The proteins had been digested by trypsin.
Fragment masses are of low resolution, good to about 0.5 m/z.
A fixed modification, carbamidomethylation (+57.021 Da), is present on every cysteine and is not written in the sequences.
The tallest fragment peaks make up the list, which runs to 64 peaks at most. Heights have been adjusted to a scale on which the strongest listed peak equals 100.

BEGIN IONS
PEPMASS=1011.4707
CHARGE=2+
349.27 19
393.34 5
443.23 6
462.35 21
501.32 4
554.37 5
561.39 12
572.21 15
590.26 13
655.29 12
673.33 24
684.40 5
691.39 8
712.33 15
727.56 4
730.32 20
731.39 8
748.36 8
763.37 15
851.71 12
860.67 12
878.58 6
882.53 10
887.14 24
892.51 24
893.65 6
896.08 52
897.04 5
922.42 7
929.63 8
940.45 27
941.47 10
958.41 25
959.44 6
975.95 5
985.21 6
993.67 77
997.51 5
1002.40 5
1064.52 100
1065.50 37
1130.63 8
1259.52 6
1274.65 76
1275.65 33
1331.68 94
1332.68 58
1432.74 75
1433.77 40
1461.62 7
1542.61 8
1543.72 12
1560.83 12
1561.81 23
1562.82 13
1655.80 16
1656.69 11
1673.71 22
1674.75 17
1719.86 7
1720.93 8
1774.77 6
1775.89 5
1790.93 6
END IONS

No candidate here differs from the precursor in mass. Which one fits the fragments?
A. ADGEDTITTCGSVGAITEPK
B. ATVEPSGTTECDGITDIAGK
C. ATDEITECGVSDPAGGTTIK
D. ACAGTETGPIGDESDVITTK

The answer is D.

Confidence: almost certain
Peak labels:
ion	m/z
y(3) +TTK	349.27
y(4) +I	462.35
y(5) +V	561.39
y(7) +SD	763.37
y(8) +E	892.51
y(10) +GD	1064.52
y(12) +PI	1274.65
y(13) +G	1331.68
y(14) +T	1432.74
y(15) +E	1561.81
y(17) +GT	1719.86
y(17)++	860.67
y(18) +A	1790.93
y(18)++	896.08
y(19)++ +C	975.95
b(6)	590.26
b(7) +T	691.39
b(8) +G	748.36
b(10) +PI	958.41
b(12) +GD	1130.63
b(13) +E	1259.52
b(15) +SD	1461.62
b(17) +VI	1673.71
b(18) +T	1774.77
y(15)-H2O	1543.72
y(18)-H2O++	887.14
b(5)-H2O	443.23
b(6)-H2O	572.21
b(7)-H2O	673.33
b(8)-H2O	730.32
b(10)-H2O	940.45
b(11)-H2O	997.51
b(16)-H2O	1542.61
b(17)-H2O	1655.80
prec-H2O++	1002.40
b(8)-H2O M+1	731.39
y(8) M+1	893.65
b(10)-H2O M+1	941.47
b(10) M+1	959.44
y(10) M+1	1065.50
y(12) M+1	1275.65
y(13) M+1	1332.68
y(14) M+1	1433.77
y(15) M+1	1562.82
b(17)-H2O M+1	1656.69
b(17) M+1	1674.75
y(17) M+1	1720.93
b(18) M+1	1775.89